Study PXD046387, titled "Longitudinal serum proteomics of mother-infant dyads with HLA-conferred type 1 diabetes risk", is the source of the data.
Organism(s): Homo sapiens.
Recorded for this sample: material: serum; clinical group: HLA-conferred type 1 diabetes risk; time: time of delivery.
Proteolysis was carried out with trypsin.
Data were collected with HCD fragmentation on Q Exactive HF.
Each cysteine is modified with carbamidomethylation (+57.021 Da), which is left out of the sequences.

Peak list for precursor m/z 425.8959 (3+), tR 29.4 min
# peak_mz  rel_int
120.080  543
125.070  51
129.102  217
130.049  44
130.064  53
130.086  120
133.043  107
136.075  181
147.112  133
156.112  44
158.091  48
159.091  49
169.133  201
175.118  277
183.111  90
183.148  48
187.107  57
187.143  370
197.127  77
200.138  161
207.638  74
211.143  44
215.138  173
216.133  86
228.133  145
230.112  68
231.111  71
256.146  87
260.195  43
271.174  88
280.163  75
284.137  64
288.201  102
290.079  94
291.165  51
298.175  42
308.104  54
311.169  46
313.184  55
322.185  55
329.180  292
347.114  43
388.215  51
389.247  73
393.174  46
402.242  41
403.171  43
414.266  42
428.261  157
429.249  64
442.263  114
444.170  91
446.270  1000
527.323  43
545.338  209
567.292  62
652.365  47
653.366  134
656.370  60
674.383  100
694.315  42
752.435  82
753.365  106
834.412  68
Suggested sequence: TLNICEVGTIR
Assignment confidence: 99%
Molecular formula: C53H94N16O18S
Theoretical neutral mass: 1274.6653 Da
Precursor error: +0.5 ppm
Cleavages seen: 9 of 10
Protein match: Complement component C6 (C6, P13671)
Location: 908-918
Organism: Homo sapiens
Neutral mass: 1274.666 Da
Interpreted peaks: Imm-C(cam) (133.04), y1-NH3 (158.09), y1 (175.12), a2 (187.14), b2-H2O (197.13), int LN-CO (200.14), b2 (215.14), int LN (228.13), y2-NH3 (271.17), y2 (288.20), int CE (290.08), b3-H2O (311.17), b3 (329.18), y3 (389.25), a4 (414.27), y4-H2O (428.26), b4 (442.26), y4 (446.27), y5-H2O (527.32), y5 (545.34), y6-H2O (656.37), y6 (674.38), y7 (834.41)